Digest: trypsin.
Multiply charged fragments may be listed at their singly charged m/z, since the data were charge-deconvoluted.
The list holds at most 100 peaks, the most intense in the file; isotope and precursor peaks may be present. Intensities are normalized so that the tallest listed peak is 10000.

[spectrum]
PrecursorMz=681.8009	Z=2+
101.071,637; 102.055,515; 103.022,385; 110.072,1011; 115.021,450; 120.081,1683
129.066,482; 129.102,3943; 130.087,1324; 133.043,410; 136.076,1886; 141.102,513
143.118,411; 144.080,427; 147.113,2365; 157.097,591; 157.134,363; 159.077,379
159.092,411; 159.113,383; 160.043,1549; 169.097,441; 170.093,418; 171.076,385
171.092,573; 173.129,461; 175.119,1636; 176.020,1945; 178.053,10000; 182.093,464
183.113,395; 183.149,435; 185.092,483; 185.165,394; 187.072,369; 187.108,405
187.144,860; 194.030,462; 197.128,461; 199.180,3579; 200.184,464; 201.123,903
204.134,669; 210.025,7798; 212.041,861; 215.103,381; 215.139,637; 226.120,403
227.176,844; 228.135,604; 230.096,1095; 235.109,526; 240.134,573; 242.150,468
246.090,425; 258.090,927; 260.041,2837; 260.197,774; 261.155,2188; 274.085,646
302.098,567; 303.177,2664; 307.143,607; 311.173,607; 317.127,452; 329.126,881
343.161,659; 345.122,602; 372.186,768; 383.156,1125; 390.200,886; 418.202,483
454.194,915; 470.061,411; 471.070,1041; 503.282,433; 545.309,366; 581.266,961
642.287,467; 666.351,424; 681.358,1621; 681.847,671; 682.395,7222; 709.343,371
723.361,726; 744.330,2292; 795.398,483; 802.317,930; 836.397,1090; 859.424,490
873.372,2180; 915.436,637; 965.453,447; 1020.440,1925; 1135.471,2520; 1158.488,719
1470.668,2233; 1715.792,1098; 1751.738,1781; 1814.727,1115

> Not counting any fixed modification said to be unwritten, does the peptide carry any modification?
No modification to report.

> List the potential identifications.
AGVDFEYYDQR
Reliability: 0.99

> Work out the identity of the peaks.
303.18 = y2+ | 1135.47 = y8+ | 744.33 = y5+ | 873.37 = y6+ | 1020.44 = y7+ | 136.08 = Imm-Y | 120.08 = Imm-F | 175.12 = y1+ | 581.27 = y4+ | 343.16 = b4+ | 101.07 = a2+ | 228.14 = b3+ | 102.06 = Imm-E | 418.20 = y3+ | 129.07 = b2+

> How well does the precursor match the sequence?
Error -1.1 ppm vs. calculated m/z 681.8017.